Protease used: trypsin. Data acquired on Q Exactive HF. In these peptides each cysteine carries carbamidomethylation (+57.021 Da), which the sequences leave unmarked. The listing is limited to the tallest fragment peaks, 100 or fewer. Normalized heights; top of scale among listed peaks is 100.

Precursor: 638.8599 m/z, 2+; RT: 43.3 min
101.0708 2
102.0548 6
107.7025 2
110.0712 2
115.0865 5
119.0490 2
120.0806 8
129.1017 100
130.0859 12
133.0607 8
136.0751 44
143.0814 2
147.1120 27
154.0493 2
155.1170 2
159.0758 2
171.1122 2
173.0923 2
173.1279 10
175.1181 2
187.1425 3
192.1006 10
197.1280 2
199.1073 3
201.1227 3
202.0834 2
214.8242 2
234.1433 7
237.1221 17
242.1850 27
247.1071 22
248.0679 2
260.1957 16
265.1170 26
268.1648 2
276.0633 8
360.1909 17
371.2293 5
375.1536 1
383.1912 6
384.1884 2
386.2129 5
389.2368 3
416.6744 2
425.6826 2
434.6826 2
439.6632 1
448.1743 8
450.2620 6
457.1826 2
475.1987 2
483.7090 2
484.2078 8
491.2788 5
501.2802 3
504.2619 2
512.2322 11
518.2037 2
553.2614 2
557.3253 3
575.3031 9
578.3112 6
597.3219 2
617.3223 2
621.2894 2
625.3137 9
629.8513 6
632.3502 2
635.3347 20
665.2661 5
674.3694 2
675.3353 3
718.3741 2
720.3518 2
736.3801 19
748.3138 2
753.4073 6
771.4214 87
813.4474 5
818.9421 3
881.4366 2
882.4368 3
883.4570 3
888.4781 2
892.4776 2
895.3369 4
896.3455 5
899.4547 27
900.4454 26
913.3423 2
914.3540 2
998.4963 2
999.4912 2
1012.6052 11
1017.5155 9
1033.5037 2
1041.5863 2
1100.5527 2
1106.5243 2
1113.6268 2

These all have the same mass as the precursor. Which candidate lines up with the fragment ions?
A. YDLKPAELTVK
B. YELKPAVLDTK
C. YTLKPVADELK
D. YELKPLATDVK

It's C: YTLKPVADELK. b and y ions matched in the spectrum: 3 for A, 2 for B, 14 for C and 2 for D.

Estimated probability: 99%
Fragment annotation:
- E immonium, 102.0548
- y_1-H2O, 129.1017
- y_1-NH3, 130.0859
- Y immonium, 136.0751
- y_1, 147.1120
- internal VA, 171.1122
- internal PV, 197.1280
- a_2, 237.1221
- y_2-H2O, 242.1850
- b_2-H2O, 247.1071
- y_2, 260.1957
- b_2, 265.1170
- internal PVA, 268.1648
- b_3-H2O, 360.1909
- y_3-H2O, 371.2293
- internal PVAD, 383.1912
- y_7++, 386.2129
- y_3, 389.2368
- y_8++, 450.2620
- y_4, 504.2619
- internal PVADE, 512.2322
- y_10++, 557.3253
- y_5, 575.3031
- internal PVADEL, 625.3137
- prec-H2O++, 629.8513
- y_6, 674.3694
- y_7-H2O, 753.4073
- y_7, 771.4214
- b_8, 888.4781
- y_9, 1012.6052
- b_9, 1017.5155